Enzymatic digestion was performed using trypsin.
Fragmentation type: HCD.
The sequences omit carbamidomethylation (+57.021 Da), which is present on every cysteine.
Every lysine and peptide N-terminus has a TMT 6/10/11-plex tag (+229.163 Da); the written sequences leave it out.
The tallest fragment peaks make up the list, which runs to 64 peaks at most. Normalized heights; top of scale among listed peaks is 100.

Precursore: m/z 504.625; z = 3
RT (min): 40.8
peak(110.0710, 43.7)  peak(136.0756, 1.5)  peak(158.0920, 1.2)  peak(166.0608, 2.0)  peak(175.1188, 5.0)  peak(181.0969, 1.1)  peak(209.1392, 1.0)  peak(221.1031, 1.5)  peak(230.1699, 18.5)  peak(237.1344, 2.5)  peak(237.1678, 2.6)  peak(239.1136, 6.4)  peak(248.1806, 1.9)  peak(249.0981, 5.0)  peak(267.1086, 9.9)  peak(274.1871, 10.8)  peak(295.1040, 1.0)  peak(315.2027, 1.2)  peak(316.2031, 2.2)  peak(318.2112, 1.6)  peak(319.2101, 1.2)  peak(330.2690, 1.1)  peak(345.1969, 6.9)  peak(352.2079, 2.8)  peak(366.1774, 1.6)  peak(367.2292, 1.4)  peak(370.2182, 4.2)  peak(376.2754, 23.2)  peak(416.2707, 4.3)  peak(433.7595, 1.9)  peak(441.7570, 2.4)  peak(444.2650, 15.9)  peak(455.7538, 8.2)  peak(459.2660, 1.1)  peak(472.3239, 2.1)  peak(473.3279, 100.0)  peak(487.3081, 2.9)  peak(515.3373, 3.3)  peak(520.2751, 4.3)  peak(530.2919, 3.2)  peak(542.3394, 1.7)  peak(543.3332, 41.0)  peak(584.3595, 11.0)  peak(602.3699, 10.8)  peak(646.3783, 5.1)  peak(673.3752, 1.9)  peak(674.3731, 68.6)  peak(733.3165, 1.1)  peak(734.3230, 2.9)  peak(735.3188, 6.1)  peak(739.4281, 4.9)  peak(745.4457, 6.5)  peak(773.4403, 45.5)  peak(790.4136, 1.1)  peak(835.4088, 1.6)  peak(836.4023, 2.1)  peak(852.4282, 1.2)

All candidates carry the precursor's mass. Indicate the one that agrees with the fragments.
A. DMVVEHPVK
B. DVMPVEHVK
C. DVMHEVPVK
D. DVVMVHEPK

Choice D, DVVMVHEPK. b and y ions that find a matching peak: 3 for A, 3 for B, 3 for C and 13 for D.

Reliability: 99%
Marked peaks: imm(H) at 110.0710; int(VH-CO) at 209.1392; tag ion at 230.1699; int(VH) at 237.1344; y2(2+) at 237.1678; int(HE-CO) at 239.1136; int(HE-H2O) at 249.0981; int(HE) at 267.1086; b1 at 345.1969; int(VHE) at 366.1774; y4(2+) at 370.2182; y1 at 376.2754; a2 at 416.2707; b2 at 444.2650; b6(2+) at 455.7538; y2 at 473.3279; a3 at 515.3373; b7(2+) at 520.2751; b3 at 543.3332; y3-H2O at 584.3595; y3 at 602.3699; a4 at 646.3783; b4 at 674.3731; y4 at 739.4281; a5 at 745.4457; b5 at 773.4403